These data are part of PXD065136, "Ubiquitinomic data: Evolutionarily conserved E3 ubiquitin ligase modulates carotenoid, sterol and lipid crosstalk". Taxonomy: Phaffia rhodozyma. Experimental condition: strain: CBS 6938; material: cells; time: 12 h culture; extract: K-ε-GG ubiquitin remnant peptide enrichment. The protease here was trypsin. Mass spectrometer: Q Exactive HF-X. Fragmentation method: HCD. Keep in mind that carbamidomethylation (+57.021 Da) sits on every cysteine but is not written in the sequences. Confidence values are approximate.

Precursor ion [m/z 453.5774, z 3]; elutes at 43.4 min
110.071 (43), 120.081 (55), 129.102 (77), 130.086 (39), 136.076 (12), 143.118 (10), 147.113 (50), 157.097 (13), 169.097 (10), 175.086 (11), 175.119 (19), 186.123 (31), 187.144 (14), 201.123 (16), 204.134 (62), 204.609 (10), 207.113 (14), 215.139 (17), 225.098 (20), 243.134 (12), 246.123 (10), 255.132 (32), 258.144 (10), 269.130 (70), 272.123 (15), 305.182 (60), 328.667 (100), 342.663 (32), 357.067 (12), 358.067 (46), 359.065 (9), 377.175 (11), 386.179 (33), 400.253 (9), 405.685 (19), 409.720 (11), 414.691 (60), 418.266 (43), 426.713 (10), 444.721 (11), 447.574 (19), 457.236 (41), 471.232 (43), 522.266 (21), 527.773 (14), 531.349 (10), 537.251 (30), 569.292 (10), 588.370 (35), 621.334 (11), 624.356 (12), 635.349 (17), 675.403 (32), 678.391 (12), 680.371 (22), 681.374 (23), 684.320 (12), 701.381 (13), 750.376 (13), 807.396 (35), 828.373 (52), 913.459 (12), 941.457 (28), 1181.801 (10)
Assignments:
147.11 y(1) +K
204.13 y(2) +G
305.18 y(3) +T
418.27 y(4) +L
531.35 y(5) +I
588.37 y(6) +G
675.40 y(7) +S
204.61 b(3)++ +HRN
537.25 b(4) +E
269.13 b(4)++
684.32 b(5) +F
342.66 b(5)++
386.18 b(6)++ +S
828.37 b(7) +G
414.69 b(7)++
941.46 b(8) +I
471.23 b(8)++
527.77 b(9)++ +L
129.10 y(1)-H2O
130.09 y(1)-NH3
186.12 y(2)-H2O
400.25 y(4)-H2O
201.12 y(4)-NH3++
377.18 b(6)-H2O++
405.69 b(7)-H2O++
569.29 b(10)-H2O++
913.46 a(8)
447.57 p-H2O+++
187.14 internal LT-CO
215.14 internal LT
258.14 internal SGI
110.07 imm. H
120.08 imm. F
Suggested sequence: HRNEFSGILTGK
Probability: 99%
Molecular formula: C59H95N19O18
Monoisotopic mass: 1357.7102 Da
Error: +0.1 ppm
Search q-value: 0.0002
Probable co-eluting peptide: VGDLGNFGK (2+), giving b(2) 157.10, b(3) 272.12, y(5) 522.27, y(6) 635.35, y(7) 750.38, y(8) 807.40